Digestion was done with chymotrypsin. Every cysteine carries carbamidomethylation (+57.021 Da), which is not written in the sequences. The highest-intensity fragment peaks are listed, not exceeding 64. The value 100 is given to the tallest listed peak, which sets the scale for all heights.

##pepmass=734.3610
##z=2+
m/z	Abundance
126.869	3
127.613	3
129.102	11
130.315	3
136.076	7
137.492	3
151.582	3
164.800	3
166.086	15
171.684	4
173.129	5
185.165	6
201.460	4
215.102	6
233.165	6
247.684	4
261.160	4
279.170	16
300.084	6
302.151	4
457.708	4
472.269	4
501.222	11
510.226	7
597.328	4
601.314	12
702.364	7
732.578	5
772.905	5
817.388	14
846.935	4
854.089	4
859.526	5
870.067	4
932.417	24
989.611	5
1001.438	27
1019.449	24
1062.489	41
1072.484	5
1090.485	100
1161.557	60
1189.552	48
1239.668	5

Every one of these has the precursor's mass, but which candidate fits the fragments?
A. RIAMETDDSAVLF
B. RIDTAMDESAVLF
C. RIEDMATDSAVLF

Option A, RIAMETDDSAVLF. Matched b and y ions: 11 for A, 7 for B and 8 for C.

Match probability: 99%
Annotation:
166.086: y1
279.170: y2
472.269: b4
601.314: b5
702.364: b6
817.388: b7
932.417: b8
1019.449: b9
510.226: b9(2+)
1090.485: b10
1189.552: b11
261.160: y2-18
457.708: b8-18(2+)
1001.438: b9-18
501.222: b9-18(2+)
1072.484: b10-18
1062.489: a10
1161.557: a11